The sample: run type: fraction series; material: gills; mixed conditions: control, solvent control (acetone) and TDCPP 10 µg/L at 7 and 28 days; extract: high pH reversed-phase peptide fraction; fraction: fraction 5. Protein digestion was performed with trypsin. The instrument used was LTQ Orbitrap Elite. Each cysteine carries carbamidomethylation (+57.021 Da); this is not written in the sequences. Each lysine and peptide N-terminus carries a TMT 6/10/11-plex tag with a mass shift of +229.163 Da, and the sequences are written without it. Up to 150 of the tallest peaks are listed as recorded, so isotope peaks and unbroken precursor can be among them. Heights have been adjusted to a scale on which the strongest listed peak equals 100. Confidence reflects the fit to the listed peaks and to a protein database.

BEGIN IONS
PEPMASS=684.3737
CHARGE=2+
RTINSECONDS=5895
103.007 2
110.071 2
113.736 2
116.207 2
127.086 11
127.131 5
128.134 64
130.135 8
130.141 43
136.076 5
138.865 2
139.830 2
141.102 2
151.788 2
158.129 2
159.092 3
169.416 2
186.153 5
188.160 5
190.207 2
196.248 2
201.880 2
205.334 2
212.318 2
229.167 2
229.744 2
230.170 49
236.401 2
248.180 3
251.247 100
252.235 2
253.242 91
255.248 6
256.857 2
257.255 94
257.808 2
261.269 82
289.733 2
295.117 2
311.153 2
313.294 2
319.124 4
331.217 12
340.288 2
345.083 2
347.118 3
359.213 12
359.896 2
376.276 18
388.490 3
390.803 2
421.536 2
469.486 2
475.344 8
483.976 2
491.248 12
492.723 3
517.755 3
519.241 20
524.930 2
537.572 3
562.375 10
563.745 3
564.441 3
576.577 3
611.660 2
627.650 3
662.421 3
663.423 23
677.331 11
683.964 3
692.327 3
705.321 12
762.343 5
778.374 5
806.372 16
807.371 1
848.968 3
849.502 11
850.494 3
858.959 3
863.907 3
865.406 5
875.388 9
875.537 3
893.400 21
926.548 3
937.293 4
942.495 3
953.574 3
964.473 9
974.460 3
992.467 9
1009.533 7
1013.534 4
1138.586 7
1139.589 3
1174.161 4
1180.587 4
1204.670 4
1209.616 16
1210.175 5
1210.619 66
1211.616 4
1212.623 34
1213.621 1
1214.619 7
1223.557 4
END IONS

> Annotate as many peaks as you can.
y1 376.276, y2 475.344, y3 562.375, y4 663.423, y5 849.502, y6 1009.533, b1 359.213, b2 519.241, b3 705.321, b4 806.372, b5 893.400, b6 992.467, b5-H2O 875.388, b6-H2O 974.460, a1 331.217, a2 491.248, a3 677.331, a4 778.374, a5 865.406, a6 964.473, immonium W 159.092, whole tag 230.170, reporter ion 127.131, reporter ion 128.134, reporter ion 130.135, reporter ion 130.141, b4 M+1 807.371

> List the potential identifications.
ECWTSVK (0.99)

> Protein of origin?
glutathione transferase (MGAL_10B052408, A0A8B6CC47), residues 43 to 49; number of other genes with the same peptide: 1.

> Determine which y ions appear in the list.
y1, y2, y3, y4, y5 and y6.

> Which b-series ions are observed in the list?
b1, b2, b3, b4, b5 and b6.

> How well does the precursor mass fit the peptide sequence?
The computed m/z is 684.3733; the error is therefore +0.6 ppm.